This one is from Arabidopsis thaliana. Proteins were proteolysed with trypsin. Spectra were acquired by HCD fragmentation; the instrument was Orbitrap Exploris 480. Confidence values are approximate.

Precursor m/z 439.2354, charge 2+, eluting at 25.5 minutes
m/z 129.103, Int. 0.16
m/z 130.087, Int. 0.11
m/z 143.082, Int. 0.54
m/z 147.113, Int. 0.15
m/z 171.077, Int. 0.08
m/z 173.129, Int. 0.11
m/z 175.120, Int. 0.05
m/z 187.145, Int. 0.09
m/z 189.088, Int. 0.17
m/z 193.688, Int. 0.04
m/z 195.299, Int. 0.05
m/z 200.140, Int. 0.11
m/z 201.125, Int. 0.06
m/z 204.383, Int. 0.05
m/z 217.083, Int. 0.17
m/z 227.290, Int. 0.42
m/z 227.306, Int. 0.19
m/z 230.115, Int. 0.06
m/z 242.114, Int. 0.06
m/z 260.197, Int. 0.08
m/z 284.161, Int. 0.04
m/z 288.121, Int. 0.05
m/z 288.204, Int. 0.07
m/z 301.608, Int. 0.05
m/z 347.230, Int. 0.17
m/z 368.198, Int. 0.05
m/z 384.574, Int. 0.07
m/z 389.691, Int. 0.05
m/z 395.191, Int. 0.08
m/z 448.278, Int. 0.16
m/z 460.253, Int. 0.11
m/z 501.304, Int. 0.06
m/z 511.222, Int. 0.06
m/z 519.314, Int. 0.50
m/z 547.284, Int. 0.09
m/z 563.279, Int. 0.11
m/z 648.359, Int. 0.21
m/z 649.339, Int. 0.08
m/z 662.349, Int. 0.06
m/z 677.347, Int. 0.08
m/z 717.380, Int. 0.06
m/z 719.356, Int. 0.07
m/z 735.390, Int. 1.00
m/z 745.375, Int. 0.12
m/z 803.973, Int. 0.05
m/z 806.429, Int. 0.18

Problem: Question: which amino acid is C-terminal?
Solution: The residue is lysine (K).

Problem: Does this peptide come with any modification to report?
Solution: None.

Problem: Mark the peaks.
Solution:
  147.113 y1
  260.197 y2
  347.230 y3
  448.278 y4
  519.314 y5
  648.359 y6
  735.390 y7
  368.198 y7(2+)
  806.429 y8
  143.082 b2
  230.115 b3
  129.103 y1-H2O
  130.087 y1-NH3
  501.304 y5-H2O
  717.380 y7-H2O
  171.077 int TS-H2O
  173.129 int SL-CO
  189.088 int TS
  201.125 int SL
  217.083 int SE
  288.121 int ASE

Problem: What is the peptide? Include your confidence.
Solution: AASEATSLK (confident)

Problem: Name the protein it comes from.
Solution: Acetyl-coenzyme A carboxylase carboxyl transferase subunit alpha, chloroplastic (CAC3, Q9LD43), residues 551 to 559; the same sequence is also encoded elsewhere (other genes: 1).

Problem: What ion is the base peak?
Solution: The peak at m/z 735.390 is the ion y7, which here means the last 7 residues (SEATSLK), charge 1+.